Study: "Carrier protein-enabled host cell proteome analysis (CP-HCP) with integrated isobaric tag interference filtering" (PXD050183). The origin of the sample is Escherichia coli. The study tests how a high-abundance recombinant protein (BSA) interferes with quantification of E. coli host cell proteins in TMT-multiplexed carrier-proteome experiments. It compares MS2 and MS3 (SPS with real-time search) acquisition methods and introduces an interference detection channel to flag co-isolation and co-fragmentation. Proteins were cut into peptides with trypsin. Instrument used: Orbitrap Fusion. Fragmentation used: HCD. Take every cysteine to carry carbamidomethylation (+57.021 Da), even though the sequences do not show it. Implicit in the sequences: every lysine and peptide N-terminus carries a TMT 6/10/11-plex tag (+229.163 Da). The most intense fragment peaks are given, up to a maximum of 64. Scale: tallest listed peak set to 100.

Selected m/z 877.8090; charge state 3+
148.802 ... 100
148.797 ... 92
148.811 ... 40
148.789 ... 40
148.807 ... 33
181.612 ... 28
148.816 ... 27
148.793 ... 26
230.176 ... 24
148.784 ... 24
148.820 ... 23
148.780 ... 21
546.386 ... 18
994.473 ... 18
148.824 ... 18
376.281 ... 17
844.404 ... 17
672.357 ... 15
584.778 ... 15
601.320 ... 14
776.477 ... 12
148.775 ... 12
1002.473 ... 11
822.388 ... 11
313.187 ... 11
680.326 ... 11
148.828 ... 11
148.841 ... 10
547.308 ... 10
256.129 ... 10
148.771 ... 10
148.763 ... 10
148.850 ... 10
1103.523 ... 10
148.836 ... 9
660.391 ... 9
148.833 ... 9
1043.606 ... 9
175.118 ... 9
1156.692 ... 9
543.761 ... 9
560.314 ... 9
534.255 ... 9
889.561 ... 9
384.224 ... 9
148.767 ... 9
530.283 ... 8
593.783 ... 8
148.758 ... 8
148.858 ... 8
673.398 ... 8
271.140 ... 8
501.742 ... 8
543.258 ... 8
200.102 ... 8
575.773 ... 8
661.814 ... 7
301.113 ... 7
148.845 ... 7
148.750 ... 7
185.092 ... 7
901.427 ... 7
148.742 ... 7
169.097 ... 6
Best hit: GFSGEDATPALEGADVVLISAGVAR (prob. 60%)
Observed mass: 2630.405 Da
Matched peaks:
148.802 ... 100 unknown
148.797 ... 92 unknown
148.811 ... 40 unknown
148.789 ... 40 unknown
148.807 ... 33 unknown
181.612 ... 28 unknown
148.816 ... 27 unknown
148.793 ... 26 unknown
230.176 ... 24 unknown
148.784 ... 24 unknown
148.820 ... 23 unknown
148.780 ... 21 unknown
546.386 ... 18 unknown
994.473 ... 18 b8
148.824 ... 18 unknown
376.281 ... 17 unknown
844.404 ... 17 unknown
672.357 ... 15 unknown
584.778 ... 15 unknown
601.320 ... 14 unknown
776.477 ... 12 unknown
148.775 ... 12 unknown
1002.473 ... 11 unknown
822.388 ... 11 b6
313.187 ... 11 unknown
680.326 ... 11 unknown
148.828 ... 11 unknown
148.841 ... 10 unknown
547.308 ... 10 unknown
256.129 ... 10 unknown
148.771 ... 10 unknown
148.763 ... 10 unknown
148.850 ... 10 unknown
1103.523 ... 10 unknown
148.836 ... 9 unknown
660.391 ... 9 unknown
148.833 ... 9 unknown
1043.606 ... 9 unknown
175.118 ... 9 y1
1156.692 ... 9 unknown
543.761 ... 9 unknown
560.314 ... 9 y6
534.255 ... 9 unknown
889.561 ... 9 unknown
384.224 ... 9 unknown
148.767 ... 9 unknown
530.283 ... 8 unknown
593.783 ... 8 unknown
148.758 ... 8 unknown
148.858 ... 8 unknown
673.398 ... 8 y7
271.140 ... 8 unknown
501.742 ... 8 unknown
543.258 ... 8 unknown
200.102 ... 8 unknown
575.773 ... 8 unknown
661.814 ... 7 unknown
301.113 ... 7 unknown
148.845 ... 7 unknown
148.750 ... 7 unknown
185.092 ... 7 unknown
901.427 ... 7 unknown
148.742 ... 7 unknown
169.097 ... 6 unknown